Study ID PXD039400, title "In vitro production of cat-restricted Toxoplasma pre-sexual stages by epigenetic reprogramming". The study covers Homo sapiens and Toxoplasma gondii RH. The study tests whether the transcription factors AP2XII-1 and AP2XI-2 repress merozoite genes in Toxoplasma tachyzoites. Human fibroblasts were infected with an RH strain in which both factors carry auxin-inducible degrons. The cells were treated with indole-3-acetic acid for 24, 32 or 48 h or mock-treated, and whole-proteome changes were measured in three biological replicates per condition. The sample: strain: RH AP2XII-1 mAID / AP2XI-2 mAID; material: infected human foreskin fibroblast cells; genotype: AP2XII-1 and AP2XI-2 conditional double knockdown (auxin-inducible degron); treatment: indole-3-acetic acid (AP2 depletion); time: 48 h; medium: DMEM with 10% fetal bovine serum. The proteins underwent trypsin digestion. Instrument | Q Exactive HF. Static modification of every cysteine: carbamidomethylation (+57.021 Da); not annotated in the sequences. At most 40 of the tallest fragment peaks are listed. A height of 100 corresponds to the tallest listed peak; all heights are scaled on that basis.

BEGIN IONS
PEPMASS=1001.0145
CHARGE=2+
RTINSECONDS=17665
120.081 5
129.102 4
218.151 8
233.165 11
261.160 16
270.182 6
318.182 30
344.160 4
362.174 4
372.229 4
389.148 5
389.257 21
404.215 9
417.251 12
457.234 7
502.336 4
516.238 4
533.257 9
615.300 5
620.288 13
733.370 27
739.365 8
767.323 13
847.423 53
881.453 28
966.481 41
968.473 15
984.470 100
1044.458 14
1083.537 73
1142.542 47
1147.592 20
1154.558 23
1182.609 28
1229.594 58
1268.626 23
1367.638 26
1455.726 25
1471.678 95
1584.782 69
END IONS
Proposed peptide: FLGVLCEVVHNLSEADAK
P(correct): 99%
Lower-ranked matches: none
Elemental formula: C88H141N23O28S | Precursor error: +5.4 ppm | Cleavages seen: 13 of 17 | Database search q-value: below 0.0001 | Protein match: Putative GCN1 (BN1205_024090, A0A0F7UX84) | Protein's organism: Toxoplasma gondii | Measured neutral mass: 2000.014 Da | Order not fixed by the main ion series: F1-L2, C6-E7, A15-D16, A17-K18
Explained peaks: 218.151 (y2), 404.215 (y4), 533.257 (y5), 620.288 (y6), 733.370 (y7), 847.423 (y8), 984.470 (y9), 1083.537 (y10), 1182.609 (y11), 1471.678 (y13), 1584.782 (y14), 261.160 (b2), 318.182 (b3), 417.251 (b4), 1268.626 (b11), 129.102 (y1-H2O), 516.238 (y5-NH3), 966.481 (y9-H2O), 233.165 (a2), 389.257 (a4), 270.182 (int(LGV)), 389.148 (int(CEV)), 120.081 (Imm-F)